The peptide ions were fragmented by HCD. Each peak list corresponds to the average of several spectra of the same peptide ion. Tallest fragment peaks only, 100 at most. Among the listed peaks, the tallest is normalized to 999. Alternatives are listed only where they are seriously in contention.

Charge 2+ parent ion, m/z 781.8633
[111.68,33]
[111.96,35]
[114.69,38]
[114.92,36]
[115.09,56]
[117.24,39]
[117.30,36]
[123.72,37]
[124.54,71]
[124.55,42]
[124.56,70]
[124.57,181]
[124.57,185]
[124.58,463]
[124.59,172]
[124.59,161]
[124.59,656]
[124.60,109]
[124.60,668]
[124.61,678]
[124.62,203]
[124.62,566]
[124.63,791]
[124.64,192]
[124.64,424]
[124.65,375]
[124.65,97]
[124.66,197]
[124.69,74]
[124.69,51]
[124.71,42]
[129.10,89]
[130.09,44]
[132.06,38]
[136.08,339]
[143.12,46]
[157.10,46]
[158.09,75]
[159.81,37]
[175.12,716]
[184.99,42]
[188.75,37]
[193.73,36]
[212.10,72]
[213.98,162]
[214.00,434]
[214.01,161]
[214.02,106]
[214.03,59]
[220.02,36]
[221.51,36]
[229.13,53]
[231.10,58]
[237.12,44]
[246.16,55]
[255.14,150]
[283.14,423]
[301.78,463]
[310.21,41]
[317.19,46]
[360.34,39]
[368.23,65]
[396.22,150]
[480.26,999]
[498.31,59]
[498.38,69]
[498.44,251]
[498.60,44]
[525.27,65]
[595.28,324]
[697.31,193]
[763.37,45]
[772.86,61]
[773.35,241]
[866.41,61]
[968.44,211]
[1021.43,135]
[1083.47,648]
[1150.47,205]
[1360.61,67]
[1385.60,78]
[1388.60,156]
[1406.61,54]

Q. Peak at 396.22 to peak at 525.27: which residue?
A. The residue matching the gap of 129.05 is glutamate (E), residue mass 129.04.

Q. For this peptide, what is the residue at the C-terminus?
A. It is arginine (R).

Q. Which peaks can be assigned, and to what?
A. 480.26: y4; 175.12: y1; 1083.47: b11; 283.14: b4; 136.08: imm Y; 595.28: y5; 773.35: precursor-NH3++; 968.44: b10; 1150.47: y10-NH3; 697.31: b8; 1388.60: b14; 396.22: b5; 255.14: a4; 1021.43: y9-NH3; 158.09: y1-NH3; 212.10: b3; 1360.61: a14; 368.23: a5; 525.27: b6; 772.86: precursor-H2O++; 866.41: y7; 246.16: y2; 229.13: y2-NH3; 317.19: y3

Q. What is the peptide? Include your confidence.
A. PGGAIEGDRDDYAAR
How sure: 99%
Other candidates: -